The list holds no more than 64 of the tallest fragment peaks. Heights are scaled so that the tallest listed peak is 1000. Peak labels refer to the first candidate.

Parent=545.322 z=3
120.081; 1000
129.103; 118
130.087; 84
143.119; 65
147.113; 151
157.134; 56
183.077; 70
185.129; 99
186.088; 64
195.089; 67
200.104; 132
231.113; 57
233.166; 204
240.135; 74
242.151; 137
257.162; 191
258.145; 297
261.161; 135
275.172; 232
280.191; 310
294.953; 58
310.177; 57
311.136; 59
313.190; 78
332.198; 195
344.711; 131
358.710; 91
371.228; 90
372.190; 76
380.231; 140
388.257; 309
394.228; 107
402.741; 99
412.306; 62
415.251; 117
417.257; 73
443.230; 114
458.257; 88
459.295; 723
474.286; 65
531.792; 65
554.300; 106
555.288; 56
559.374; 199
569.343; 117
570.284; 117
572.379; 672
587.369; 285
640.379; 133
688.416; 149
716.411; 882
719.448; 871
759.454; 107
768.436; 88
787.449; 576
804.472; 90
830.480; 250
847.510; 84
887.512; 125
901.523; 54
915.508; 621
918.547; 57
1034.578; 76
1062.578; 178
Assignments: 120.08 immonium F; 129.10 y1-H2O; 130.09 y1-NH3; 147.11 y1; 157.13 int(LA-CO); 185.13 int(LA); 200.10 int(AQ); 233.17 a2; 242.15 int(LQ); 257.16 y2-H2O; 258.15 y2-NH3; 261.16 b2; 275.17 y2; 313.19 int(ALQ); 332.20 int(FLA); 358.71 b6^2+; 371.23 y3-NH3; 388.26 y3; 394.23 b7^2+; 458.26 b8^2+; 459.30 y4; 474.29 b4; 531.79 b9^2+; 559.37 a5; 572.38 y5; 587.37 b5; 688.42 a6; 716.41 b6; 719.45 y6; 759.45 a7; 787.45 b7; 830.48 y7-NH3; 847.51 y7; 887.51 a8; 901.52 y8-NH3; 915.51 b8; 918.55 y8; 1034.58 a9; 1062.58 b9
Leading candidate: FLRGIEAQFLALQK - 99%
Modified residues: none; Formula: C77H124N20O19; Theoretical neutral mass: 1632.9352 Da; From protein: E3 ubiquitin-protein ligase SMURF2 (SMURF2, Q9HAU4); Protein positions: 590-603; Taxon: Homo sapiens; Order not fixed by the main ion series: F1-L2, R3-G4

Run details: Derived from Homo sapiens. The sample was digested using trypsin. The experiment used HCD for fragmentation.